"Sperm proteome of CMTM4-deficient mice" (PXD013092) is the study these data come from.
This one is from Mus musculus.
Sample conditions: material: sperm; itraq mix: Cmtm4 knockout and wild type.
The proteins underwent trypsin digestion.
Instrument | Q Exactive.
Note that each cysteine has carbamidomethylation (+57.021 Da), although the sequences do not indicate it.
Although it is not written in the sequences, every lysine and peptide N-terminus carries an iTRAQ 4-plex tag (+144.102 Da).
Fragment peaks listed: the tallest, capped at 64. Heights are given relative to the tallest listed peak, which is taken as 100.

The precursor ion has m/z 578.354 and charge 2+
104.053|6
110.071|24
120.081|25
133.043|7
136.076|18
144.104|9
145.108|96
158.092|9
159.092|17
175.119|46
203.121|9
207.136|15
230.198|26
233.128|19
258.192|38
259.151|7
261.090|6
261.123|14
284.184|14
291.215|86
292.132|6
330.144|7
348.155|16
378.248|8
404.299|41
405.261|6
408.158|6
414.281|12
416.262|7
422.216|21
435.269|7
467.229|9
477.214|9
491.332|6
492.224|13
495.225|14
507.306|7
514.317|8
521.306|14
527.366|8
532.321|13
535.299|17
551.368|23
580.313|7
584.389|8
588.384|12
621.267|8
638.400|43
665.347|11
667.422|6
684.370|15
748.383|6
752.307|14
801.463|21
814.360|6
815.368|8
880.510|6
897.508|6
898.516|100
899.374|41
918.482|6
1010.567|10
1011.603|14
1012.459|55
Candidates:
1. IPYSFIK, 0.99
Modified residues: only the fixed ones; Chemical formula: C52[13C]6H90N10[15N]2O12; Calculated monoisotopic mass: 1154.6943 Da
Peak identities:
104.053|6 <none>
110.071|24 <none>
120.081|25 <Imm-F>
133.043|7 <none>
136.076|18 <Imm-Y>
144.104|9 <none>
145.108|96 <tag ion>
158.092|9 <none>
159.092|17 <none>
175.119|46 <none>
203.121|9 <none>
207.136|15 <none>
230.198|26 <a1>
233.128|19 <none>
258.192|38 <b1>
259.151|7 <none>
261.090|6 <none>
261.123|14 <none>
284.184|14 <none>
291.215|86 <y1>
292.132|6 <none>
330.144|7 <PYS-H2O internal>
348.155|16 <PYS internal>
378.248|8 <none>
404.299|41 <y2>
405.261|6 <none>
408.158|6 <none>
414.281|12 <none>
416.262|7 <none>
422.216|21 <none>
435.269|7 <none>
467.229|9 <none>
477.214|9 <none>
491.332|6 <none>
492.224|13 <none>
495.225|14 <PYSF internal>
507.306|7 <none>
514.317|8 <none>
521.306|14 <none>
527.366|8 <none>
532.321|13 <none>
535.299|17 <none>
551.368|23 <y3>
580.313|7 <none>
584.389|8 <none>
588.384|12 <none>
621.267|8 <none>
638.400|43 <y4>
665.347|11 <none>
667.422|6 <none>
684.370|15 <none>
748.383|6 <none>
752.307|14 <none>
801.463|21 <y5>
814.360|6 <none>
815.368|8 <none>
880.510|6 <y6-H2O>
897.508|6 <none>
898.516|100 <y6>
899.374|41 <none>
918.482|6 <none>
1010.567|10 <none>
1011.603|14 <none>
1012.459|55 <none>